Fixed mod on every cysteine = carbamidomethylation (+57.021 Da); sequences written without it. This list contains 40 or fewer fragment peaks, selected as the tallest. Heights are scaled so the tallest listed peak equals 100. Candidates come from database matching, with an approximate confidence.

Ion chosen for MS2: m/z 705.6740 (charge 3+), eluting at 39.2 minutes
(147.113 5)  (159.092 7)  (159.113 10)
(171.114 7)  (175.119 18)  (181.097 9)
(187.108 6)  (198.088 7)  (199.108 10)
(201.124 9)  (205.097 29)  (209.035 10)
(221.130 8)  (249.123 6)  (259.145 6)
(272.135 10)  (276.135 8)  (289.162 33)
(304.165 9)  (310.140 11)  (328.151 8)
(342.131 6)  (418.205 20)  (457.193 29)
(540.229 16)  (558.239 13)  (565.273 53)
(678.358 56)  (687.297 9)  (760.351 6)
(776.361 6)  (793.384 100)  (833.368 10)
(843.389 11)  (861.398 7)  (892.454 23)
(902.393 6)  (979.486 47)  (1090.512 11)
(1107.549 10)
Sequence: FGVPTEETFQSVDLFENR, 99%
Monoisotopic mass: 2113.9956 Da | Mass error: +2.1 ppm | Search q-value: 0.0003 | Protein: Calponin-homology (CH) domain-containing protein (M513_04591, A0A085NV11) | Position in protein: 250-267 | Organism: Trichuris suis
Fragment annotation: 175.119 y1, 289.162 y2, 418.205 y3, 565.273 y4, 678.358 y5, 793.384 y6, 892.454 y7, 979.486 y8, 1107.549 y9, 205.097 b2, 304.165 b3, 760.351 b7, 861.398 b8, 272.135 y2-17, 776.361 y6-17, 1090.512 y9-17, 843.389 b8-18, 159.113 internal SV-28, 171.114 internal PT-28, 181.097 internal PT-18, 187.108 internal SV, 199.108 internal PT, 221.130 internal TF-28, 249.123 internal TF, 276.135 internal FQ, 310.140 internal PTE-18, 328.151 internal PTE, 457.193 internal PTEE, 558.239 internal PTEET

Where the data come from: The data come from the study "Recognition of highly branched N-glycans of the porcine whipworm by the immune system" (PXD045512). The sample under study is from Trichuris suis. Proteins were proteolysed with trypsin. Acquisition instrument: Q Exactive.